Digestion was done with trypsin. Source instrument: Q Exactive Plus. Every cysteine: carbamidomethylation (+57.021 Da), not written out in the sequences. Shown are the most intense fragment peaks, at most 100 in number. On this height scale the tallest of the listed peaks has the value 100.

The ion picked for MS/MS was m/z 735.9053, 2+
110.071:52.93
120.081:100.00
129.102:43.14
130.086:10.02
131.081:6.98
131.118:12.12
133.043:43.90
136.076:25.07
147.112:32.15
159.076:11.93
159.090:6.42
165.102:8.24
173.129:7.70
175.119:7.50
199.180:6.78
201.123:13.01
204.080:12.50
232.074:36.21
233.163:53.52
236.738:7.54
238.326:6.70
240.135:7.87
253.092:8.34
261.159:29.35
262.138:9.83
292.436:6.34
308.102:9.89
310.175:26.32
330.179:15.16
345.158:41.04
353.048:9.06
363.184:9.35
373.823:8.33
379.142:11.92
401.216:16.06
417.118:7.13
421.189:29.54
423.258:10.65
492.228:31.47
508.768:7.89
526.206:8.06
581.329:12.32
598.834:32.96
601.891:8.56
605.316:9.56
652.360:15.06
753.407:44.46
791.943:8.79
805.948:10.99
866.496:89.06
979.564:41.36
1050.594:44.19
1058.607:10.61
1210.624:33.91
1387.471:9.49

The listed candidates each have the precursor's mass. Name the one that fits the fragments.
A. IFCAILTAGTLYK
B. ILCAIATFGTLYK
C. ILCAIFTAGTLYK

A fits best. Matches among the b and y ions: 12 for A, 4 for B and 6 for C.

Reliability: 99%
Matched peaks:
mz,ion
147.112,y1+
310.175,y2+
423.258,y3+
581.329,y5+
652.360,y6+
753.407,y7+
866.496,y8+
979.564,y9+
261.159,b2+
421.189,b3+
492.228,b4+
605.316,b5+
129.102,y1-H2O+
130.086,y1-NH3+
233.163,a2+
131.081,internal GT-CO
159.076,internal GT
204.080,internal CA-CO
232.074,internal CA
345.158,internal CAI
379.142,internal FCA
120.081,immonium F
133.043,immonium C(cam)
136.076,immonium Y